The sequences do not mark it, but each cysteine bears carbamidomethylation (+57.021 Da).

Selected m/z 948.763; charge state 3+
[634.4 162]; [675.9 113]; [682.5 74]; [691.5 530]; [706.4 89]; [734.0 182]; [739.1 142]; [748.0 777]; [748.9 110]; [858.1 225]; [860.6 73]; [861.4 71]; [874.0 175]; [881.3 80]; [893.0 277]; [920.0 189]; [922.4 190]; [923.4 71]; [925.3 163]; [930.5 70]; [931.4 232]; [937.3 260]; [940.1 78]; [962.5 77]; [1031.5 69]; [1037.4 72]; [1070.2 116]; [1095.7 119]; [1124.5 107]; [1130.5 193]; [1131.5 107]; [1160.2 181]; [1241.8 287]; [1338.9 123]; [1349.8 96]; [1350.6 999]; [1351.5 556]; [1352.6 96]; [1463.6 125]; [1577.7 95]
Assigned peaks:
m/z 706.4: y6
m/z 922.4: y8
m/z 1037.4: y9
m/z 1124.5: y10
m/z 1350.6: y12
m/z 675.9: y12++
m/z 1463.6: y13
m/z 1577.7: y14
m/z 858.1: y15++
m/z 1095.7: y19++
m/z 1160.2: y20++
m/z 1241.8: y21++
m/z 874.0: y22+++
m/z 1338.9: y23++
m/z 893.0: y23+++
m/z 925.3: y24+++
m/z 1031.5: b9
m/z 1130.5: b10
m/z 634.4: b11++
m/z 691.5: b12++
m/z 748.0: b13++
m/z 1070.2: b19++
m/z 1349.8: b24++
m/z 682.5: b12-H2O++
m/z 739.1: b13-H2O++
m/z 923.4: y8 13C
m/z 1131.5: b10 13C
m/z 1351.5: y12 13C
Candidate: APGHYEFTQVHNLPESDSESTQNEK (99%)
Elemental formula: C121H178N34O46; Intensity explained: 80%; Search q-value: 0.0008; Neutral mass: 2843.267 Da

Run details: Sample conditions: run type: standard; material: synthetic tryptic peptide pool. Acquisition details: instrument Orbitrap Fusion ETD, fragmentation CID. MS2 resolution: low (0.5 m/z tolerance). These are synthetic peptides, not a digest.